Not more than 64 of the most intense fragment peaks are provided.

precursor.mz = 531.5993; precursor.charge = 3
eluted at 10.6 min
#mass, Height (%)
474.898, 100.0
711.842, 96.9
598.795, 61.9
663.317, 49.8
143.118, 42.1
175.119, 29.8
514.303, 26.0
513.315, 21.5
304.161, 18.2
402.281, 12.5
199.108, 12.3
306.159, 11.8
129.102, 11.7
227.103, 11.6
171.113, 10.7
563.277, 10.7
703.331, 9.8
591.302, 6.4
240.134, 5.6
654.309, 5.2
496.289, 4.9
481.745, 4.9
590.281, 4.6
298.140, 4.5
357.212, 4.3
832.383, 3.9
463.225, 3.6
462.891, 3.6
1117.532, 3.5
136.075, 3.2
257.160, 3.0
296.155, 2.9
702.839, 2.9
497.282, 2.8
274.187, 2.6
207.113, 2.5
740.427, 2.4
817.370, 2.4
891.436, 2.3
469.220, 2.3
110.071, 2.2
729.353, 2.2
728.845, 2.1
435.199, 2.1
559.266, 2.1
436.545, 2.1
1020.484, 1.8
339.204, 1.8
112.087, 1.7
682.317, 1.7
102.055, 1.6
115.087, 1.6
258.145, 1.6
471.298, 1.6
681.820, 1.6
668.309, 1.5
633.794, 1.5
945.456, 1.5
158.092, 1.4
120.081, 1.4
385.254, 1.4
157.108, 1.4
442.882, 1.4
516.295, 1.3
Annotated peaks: 175.12 [y1 +R], 306.16 [y2 +M], 435.20 [y3 +E], 591.30 [y4 +R], 296.16 [y4^2+], 481.75 [y7^2+ +KQD], 563.28 [y8^2+ +Y], 598.80 [y9^2+ +A], 663.32 [y10^2+ +E], 711.84 [y11^2+ +P], 474.90 [y11^3+], 171.11 [b2 +AV], 157.11 [y1-18], 158.09 [y1-17], 945.46 [y7-17], 590.28 [y9-17^2+], 654.31 [y10-18^2+], 702.84 [y11-18^2+], 703.33 [y11-17^2+], 143.12 [a2], 199.11 [internal PE-28], 227.10 [internal PE], 257.16 [internal KQ], 298.14 [internal PEA], 102.06 [immonium E], 112.09 [immonium R-17], 136.08 [immonium Y]
ID: AVPEAYKQDREMR [firm, 99%]
Mass error: -1.0 ppm; Protein: Capsular exopolysaccharide family (Amuc_1413, B2UKW3); Organism: Akkermansia muciniphila; Measured neutral mass: 1591.776 Da

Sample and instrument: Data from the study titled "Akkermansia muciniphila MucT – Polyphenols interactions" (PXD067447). Sample organism: Akkermansia muciniphila ATCC BAA-835. The sample: strain: MucT (ATCC BAA-835); material: cells; medium: basal medium; treatment: vehicle control; time: 21 h. Proteins were subjected to digestion with trypsin. Recorded with HCD fragmentation (instrument: Orbitrap Exploris 480).